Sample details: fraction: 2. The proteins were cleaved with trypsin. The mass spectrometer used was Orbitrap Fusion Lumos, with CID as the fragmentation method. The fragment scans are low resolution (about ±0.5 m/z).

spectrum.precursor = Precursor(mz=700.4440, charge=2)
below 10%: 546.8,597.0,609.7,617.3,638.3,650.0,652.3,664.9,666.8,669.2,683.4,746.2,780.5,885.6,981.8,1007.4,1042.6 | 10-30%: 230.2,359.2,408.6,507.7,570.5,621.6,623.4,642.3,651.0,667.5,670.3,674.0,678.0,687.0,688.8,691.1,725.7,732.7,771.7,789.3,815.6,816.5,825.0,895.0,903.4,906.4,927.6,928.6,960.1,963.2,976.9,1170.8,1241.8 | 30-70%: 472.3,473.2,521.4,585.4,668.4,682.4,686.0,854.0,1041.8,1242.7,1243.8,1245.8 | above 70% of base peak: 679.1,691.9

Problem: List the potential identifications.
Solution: [TMT6plex]-EILWRPK[TMT6plex]
Certainty: 0.95

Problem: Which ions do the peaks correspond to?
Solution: 359.2 b1, 472.3 b2, 473.2 y2, 521.4 y6^2, 585.4 b3, 691.9 prec-H2O^2, 815.6 y4, 816.5 y4 iso1, 927.6 b5, 928.6 y5, 1041.8 y6, 1042.6 y6 iso1

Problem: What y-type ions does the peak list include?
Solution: y2, y4, y5 and y6.

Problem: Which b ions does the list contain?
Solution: b1, b2, b3 and b5.

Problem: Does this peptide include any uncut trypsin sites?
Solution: No missed sites.

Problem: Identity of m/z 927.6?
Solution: m/z 927.6 corresponds to b5, i.e. the first 5 residues (EILWR), charge 1+.